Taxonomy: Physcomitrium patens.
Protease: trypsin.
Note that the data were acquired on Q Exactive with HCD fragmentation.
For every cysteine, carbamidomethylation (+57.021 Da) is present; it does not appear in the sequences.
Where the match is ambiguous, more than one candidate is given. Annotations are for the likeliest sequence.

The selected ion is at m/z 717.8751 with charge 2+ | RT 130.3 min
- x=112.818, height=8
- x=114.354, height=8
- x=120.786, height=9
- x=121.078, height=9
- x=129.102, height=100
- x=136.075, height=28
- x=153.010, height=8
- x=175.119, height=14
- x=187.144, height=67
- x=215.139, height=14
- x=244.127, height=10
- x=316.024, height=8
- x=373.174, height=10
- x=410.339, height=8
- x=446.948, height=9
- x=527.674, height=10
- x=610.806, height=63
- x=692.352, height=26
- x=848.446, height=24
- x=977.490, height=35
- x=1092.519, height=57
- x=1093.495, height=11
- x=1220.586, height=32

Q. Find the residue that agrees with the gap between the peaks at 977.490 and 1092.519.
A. The gap amounts to 115.029; the matching residue is aspartate (D) at residue mass 115.027.

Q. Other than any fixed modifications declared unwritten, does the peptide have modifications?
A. No modification to report.

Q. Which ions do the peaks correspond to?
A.
175.119 y1 +R
692.352 y5
848.446 y7 +GV
977.490 y8 +E
1092.519 y9 +D
610.806 y10++ +K
215.139 b2 +TI
187.144 a2
373.174 internal KDE

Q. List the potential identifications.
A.
1) TIKDEGVMSLWR: 99%